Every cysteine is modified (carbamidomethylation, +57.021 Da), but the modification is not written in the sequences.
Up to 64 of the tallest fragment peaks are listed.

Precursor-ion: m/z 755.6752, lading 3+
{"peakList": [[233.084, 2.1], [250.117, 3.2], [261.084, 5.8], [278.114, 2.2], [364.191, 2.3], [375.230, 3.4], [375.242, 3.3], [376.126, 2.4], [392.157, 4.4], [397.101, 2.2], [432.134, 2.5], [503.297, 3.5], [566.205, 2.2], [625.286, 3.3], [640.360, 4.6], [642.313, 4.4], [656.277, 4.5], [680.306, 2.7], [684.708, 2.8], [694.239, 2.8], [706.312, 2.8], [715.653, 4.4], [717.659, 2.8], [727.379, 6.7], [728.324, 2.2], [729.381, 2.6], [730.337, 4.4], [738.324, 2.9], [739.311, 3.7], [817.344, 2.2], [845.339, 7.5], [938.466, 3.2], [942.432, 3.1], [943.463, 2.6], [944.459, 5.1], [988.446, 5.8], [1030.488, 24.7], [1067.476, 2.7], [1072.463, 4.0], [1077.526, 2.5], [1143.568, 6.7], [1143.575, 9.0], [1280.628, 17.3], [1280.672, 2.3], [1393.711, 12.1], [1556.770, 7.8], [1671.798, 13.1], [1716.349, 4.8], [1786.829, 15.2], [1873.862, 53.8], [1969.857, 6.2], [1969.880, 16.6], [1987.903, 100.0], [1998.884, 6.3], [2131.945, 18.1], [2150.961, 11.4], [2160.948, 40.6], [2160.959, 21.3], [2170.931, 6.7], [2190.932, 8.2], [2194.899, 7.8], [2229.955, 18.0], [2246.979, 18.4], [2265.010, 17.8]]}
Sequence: NYNSDDYLHISSESHQISR (prob. 99%)
Modifications: none
Formula: C95H141N29O36
Measured neutral mass: 2264.004 Da
Fragment annotation:
- 250.12: a2
- 261.08: b2-NH3
- 278.11: b2
- 364.19: y6^2
- 375.23: y3
- 392.16: b3
- 432.13: NSDD internal
- 503.30: y4
- 640.36: y5
- 717.66: y18^3
- 727.38: y6
- 943.46: y8
- 1030.49: y9
- 1067.48: y18-NH3^2
- 1143.58: y10
- 1280.63: y11
- 1393.71: y12
- 1556.77: y13
- 1671.80: y14
- 1786.83: y15
- 1873.86: y16
- 1969.88: y17-H2O
- 1987.90: y17
- 2150.96: y18
- 2265.01: parent

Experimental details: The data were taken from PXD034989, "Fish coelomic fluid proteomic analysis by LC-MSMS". The enzyme used for digestion was trypsin. The mass spectrometer was timsTOF Pro.